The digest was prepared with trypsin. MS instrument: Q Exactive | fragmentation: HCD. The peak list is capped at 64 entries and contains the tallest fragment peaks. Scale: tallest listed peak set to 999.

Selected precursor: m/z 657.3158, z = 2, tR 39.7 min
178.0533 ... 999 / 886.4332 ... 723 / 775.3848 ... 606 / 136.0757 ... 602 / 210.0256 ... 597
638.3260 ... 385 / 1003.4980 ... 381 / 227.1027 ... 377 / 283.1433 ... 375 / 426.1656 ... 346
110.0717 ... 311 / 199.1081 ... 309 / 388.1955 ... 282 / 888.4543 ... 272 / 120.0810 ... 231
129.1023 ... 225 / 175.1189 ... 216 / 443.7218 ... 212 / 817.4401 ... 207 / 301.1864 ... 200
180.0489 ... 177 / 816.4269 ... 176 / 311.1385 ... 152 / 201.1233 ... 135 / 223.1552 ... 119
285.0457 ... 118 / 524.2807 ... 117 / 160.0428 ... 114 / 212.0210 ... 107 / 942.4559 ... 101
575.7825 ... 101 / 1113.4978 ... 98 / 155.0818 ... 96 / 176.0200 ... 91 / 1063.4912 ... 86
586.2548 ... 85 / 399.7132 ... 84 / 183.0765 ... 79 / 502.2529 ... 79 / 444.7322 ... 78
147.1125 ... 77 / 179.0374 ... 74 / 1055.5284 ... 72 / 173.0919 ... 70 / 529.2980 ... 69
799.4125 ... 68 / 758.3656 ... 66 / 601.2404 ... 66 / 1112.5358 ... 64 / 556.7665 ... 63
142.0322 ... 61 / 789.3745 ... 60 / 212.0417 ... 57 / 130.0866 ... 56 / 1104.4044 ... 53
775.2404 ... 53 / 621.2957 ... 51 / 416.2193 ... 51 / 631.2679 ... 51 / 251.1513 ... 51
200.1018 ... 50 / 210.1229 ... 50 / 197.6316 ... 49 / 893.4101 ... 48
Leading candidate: YFDIHNSVYR (secure, 99%)
Modified residues: none
Elemental formula: C61H84N16O17
Calculated mass: 1312.6200 Da
Explained intensity: 40%
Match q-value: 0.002
Observed mass: 1312.617 Da
Peak annotations: 175.1189 = y1, 524.2807 = y4, 638.3260 = y5, 775.3848 = y6, 388.1955 = y6 2+, 444.7322 = y7 2+, 1003.4980 = y8, 502.2529 = y8 2+, 575.7825 = y9 2+, 311.1385 = b2, 426.1656 = b3, 621.2957 = y5-NH3, 758.3656 = y6-NH3, 283.1433 = a2, 223.1552 = int IH-CO, 251.1513 = int IH, 110.0717 = immonium H, 120.0810 = immonium F, 136.0757 = immonium Y
Further peaks fit a co-eluting peptide: EAPEPMELDGPK, charge 2, m/z 656.81; its peaks: 147.1125 = y1, 301.1864 = y3, 529.2980 = y5, 886.4332 = y8, 1112.5358 = y10